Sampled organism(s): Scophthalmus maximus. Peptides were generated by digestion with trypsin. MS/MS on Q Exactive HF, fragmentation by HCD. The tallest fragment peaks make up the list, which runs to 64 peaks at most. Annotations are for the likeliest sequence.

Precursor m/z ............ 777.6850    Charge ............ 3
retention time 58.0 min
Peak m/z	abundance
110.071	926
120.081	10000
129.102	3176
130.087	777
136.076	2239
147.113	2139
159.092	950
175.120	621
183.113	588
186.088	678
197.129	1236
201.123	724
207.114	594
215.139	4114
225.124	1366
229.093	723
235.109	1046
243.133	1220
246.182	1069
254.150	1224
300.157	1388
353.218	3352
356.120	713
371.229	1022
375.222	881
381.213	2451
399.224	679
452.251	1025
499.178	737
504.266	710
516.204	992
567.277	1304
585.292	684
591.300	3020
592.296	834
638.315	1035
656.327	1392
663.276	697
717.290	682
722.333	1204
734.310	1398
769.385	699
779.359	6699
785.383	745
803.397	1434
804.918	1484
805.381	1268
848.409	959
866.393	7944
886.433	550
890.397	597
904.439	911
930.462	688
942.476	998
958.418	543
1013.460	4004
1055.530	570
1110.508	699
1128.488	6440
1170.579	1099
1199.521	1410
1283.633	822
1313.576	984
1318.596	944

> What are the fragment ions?
y1 147.11, y2 246.18, y3 375.22, y4 504.27, y5 591.30, y6 722.33, y7 779.36, y8 866.39, y9 1013.46, y10 1128.49, y11 1199.52, y12 1313.58, b2 243.13, b3 300.16, b4 399.22, b6 585.29, b7 656.33, b8 803.40, b9 904.44, b13 1318.60, y1-H2O 129.10, y1-NH3 130.09, y18-NH3²⁺ 958.42, b2-H2O 225.12, b4-H2O 381.21, b5-H2O 452.25, b6-H2O 567.28, b7-H2O 638.32, b8-H2O 785.38, b9-H2O 886.43, a2 215.14, a4 371.23, int(NA) 186.09, int(FS-CO) 207.11, int(NN) 229.09, int(FS) 235.11, immonium F 120.08

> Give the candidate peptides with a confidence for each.
ELGVADAFTNNADFSGMSEEVK (firm)